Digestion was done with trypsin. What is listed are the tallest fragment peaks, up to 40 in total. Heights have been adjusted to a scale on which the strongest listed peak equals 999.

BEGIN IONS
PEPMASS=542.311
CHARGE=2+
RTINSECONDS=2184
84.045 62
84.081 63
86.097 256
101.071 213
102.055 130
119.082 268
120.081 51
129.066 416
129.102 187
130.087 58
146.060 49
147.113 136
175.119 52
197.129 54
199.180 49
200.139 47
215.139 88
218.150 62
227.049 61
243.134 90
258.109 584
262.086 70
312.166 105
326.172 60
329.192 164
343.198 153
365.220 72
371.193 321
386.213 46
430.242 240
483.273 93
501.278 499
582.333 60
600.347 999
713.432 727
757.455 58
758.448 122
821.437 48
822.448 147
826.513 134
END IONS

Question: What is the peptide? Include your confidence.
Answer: GAEIIVATPGR
ID confidence: secure

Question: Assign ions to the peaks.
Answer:
175.119	y1
329.192	y3
430.242	y4
501.278	y5
600.347	y6
713.432	y7
826.513	y8
129.066	b2
258.109	b3
371.193	b4
312.166	y3-NH3
582.333	y6-H2O
101.071	a2
343.198	a4
215.139	EI-CO internal
243.134	EI internal
84.045	Imm-E-H2O
86.097	Imm-L/I
102.055	Imm-E

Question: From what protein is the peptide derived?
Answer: RNA helicase (SMACR_04353, A0A8S9A488), residues 678 to 688 (other genes whose proteins hold it: 1).

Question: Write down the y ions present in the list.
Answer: y1, y3, y4, y5, y6, y7 and y8.